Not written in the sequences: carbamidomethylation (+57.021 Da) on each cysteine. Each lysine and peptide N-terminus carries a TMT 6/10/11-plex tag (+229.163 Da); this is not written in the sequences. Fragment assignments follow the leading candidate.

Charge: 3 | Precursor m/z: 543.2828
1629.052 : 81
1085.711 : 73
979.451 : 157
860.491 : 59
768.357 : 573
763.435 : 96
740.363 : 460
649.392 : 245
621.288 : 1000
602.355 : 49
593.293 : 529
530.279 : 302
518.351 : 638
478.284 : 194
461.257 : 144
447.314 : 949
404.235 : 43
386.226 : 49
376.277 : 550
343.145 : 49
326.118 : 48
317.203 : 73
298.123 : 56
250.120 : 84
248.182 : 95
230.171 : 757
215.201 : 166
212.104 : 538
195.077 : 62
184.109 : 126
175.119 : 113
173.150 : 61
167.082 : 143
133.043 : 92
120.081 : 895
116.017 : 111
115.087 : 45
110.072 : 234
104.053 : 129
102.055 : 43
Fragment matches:
104.053,M immonium
120.081,F immonium
133.043,C(cam) immonium
184.109,int(PN-28)
212.104,int(PN)
230.171,intact tag
317.203,b1
343.145,int(PNM)
376.277,y1
386.226,b2-18
404.235,b2
447.314,y2
461.257,b3
518.351,y3
593.293,a4
621.288,b4
649.392,y4
740.363,a5
763.435,y5
768.357,b5
860.491,y6
979.451,b7
Peptide matches: {"SSGCFPNMAAK": 0.99}
Chemical formula: C64[13C]8H116N16[15N]2O20S2; Theoretical neutral mass: 1626.8264 Da; Bonds covered: 10 of 10; Taxon: Homo sapiens; Stretches of unproven order: none

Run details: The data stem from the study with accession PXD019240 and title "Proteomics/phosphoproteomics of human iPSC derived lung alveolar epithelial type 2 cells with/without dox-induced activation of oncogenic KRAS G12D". Sampled organism(s): Homo sapiens. Conditions of this sample: strain: iPSC line with NKX2-1 GFP and SFTPC tdTomato reporters; material: iPSC-derived alveolar epithelial type 2 cells; genotype: doxycycline-inducible KRAS G12D in AAVS1; extract: whole proteome; tmt mix: doxycycline vs vehicle. Digested with trypsin. The mass spectrometer was Q Exactive HF-X. Fragment m/z values are singly charged equivalents where a charge could be assigned, and as recorded otherwise.